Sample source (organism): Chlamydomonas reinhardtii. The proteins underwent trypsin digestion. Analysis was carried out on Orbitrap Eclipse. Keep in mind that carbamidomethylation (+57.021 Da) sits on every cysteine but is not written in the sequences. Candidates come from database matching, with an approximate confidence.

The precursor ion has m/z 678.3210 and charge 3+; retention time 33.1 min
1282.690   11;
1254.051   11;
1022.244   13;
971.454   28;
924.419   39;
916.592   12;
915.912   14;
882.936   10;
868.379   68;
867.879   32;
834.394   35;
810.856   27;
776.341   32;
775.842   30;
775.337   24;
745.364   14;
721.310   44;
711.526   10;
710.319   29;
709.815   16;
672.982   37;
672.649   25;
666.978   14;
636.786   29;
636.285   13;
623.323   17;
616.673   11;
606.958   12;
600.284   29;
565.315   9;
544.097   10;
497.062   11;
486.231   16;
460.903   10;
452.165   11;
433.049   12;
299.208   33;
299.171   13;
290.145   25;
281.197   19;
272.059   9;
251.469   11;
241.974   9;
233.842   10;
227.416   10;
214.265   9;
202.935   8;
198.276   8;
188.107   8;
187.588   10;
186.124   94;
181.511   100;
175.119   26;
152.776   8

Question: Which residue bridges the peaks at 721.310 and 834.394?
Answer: Gap of 113.084 observed, consistent with residue mass 113.084 for leucine or isoleucine (L/I).

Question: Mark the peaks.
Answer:
175.119: y1 +R
290.145: y2 +D
721.310: y6
834.394: y7 +I
971.454: y8 +H
486.231: y8++
636.285: y11++ +NGE
709.815: y12++ +F
775.337: y13++ +M
810.856: y14++ +A
867.879: y15++ +N
924.419: y16++ +I
186.124: b2 +GK
299.208: b3 +I
600.284: b11++
915.912: y16-NH3++
281.197: b3-H2O
745.364: b7-NH3
672.649: precursor-NH3+++
299.171: internal INA
672.982: precursor-NH3+++ 13C
775.842: y13++ 13C
776.341: y13++ 13C2

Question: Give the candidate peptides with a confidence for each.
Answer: GKINAMFNGEHINSTEDR (confident)

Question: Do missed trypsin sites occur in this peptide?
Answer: 1, C-terminal to K2.